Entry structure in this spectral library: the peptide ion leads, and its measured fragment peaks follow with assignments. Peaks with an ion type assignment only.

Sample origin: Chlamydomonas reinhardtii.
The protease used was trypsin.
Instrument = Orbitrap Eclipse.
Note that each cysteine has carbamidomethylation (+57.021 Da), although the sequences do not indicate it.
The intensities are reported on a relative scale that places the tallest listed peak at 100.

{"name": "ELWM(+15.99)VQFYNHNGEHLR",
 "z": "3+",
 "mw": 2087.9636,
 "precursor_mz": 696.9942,
 "mz": [159.092, 215.139, 225.123, 243.134, 411.203, 488.739, 558.239, 616.286, 616.621, 643.806, 690.991, 699.326, 707.835, 725.369, 757.369, 830.887, 862.424, 915.416, 923.924, 976.471],
 "intensity": [52, 37, 24, 19, 19, 20, 19, 57, 75, 65, 100, 15, 58, 17, 77, 78, 19, 15, 50, 20],
 "assignment": ["imm. W", "a2", "b2-H2O", "b2", "b3-H2O", "y8 2+", "b4-H2O", "y14 3+", "y14 3+ isotope", "y10 2+", "precursor-H2O 3+", "y11-NH3 2+", "y11 2+", "y6", "y12 2+", "y13 2+", "y7", "y14-NH3 2+", "y14 2+", "y8"]}
Confidence in the match: very strong